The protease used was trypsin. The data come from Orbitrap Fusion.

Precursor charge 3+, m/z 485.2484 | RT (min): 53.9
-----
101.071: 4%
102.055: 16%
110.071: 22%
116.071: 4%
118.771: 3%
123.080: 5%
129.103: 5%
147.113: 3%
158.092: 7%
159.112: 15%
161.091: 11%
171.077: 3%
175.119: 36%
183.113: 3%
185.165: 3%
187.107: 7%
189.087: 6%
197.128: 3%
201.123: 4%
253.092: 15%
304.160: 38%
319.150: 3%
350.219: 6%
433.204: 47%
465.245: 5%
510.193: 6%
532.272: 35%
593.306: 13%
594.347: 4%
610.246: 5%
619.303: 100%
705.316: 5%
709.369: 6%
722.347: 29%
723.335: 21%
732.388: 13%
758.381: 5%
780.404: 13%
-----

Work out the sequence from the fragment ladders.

Precursor m/z = 485.2484, charge = 3+, neutral mass = 1452.723 Da.

The y-ion series, read from the C-terminus, with a start of 19.018 (water plus a proton):
y1 175.119: +156.101 = R
y2 304.160: +129.041 = E
y3 433.204: +129.044 = E
y4 532.272: +99.068 = V
y5 619.303: +87.031 = S
y6 732.388: +113.085 = L/I
Whole peptide (MH+) minus the last y ion: 721.34 = an unassigned stretch

Reading from the N-terminal end, the b series starts at a proton (1.007):
b? 350.219: +349.212 = an unassigned stretch
b? 465.245: +115.026 = D
b? 593.306: +128.061 = Q
b? 722.347: +129.041 = E

Combined: <349.212>DQELSVEER. These steps give only the mass of each gap. Read L as L or I.

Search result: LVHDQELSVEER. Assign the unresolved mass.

349.212 Da is LVH, whose residues add up to 349.211.
Its calculated mass is 1452.721 Da, and the precursor gives 1452.723.

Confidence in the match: near certain
Ions assigned: Imm-Q = 101.07; Imm-E = 102.06; Imm-H = 110.07; y1-NH3 = 158.09; int SV-CO = 159.11; y1 = 175.12; int LS-H2O = 183.11; a2 = 185.17; int SV = 187.11; int LS = 201.12; int HD = 253.09; y2 = 304.16; b3 = 350.22; y3 = 433.20; b4 = 465.25; int HDQE = 510.19; y4 = 532.27; b5 = 593.31; y5 = 619.30; b6-NH3 = 705.32; b6 = 722.35; y6 = 732.39